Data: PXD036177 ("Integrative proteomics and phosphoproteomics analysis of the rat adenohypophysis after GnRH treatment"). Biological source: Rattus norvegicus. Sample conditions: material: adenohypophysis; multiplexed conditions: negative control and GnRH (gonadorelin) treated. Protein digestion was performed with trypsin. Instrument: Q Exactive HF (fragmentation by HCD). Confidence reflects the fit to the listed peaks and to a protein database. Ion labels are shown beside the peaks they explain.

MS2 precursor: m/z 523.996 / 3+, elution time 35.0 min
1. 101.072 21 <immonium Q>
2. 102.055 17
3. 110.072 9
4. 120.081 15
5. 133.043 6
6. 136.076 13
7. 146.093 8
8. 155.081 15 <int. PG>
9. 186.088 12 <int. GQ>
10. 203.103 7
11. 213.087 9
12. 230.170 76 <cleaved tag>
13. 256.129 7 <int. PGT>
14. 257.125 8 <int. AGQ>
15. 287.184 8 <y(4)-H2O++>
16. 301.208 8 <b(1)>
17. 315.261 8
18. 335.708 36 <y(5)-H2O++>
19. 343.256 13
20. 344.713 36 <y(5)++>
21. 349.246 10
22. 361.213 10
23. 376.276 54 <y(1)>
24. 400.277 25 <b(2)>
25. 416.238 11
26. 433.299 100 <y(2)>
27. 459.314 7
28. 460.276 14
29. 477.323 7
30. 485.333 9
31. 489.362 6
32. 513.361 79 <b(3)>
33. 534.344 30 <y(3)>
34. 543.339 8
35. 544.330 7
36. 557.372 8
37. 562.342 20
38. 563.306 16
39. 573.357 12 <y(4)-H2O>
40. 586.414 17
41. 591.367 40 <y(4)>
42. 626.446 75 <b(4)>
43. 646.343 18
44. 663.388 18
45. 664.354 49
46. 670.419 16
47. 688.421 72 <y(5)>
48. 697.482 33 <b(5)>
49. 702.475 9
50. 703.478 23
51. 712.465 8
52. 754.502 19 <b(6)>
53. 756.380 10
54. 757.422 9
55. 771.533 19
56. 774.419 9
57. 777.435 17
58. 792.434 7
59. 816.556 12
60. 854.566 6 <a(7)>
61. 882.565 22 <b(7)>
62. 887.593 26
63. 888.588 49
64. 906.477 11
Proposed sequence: [TMT6plex]-AVLIAGQPGTGK[TMT6plex]
Confidence in the match: 0.99
Modifications: a TMT 6/10/11-plex tag on the N-terminus and a TMT 6/10/11-plex tag on K12 | Molecular formula: C65[13C]8H126N16[15N]2O19 | Calculated mass: 1568.9656 Da | Organism: Rattus norvegicus | Precursor neutral mass: 1568.966 Da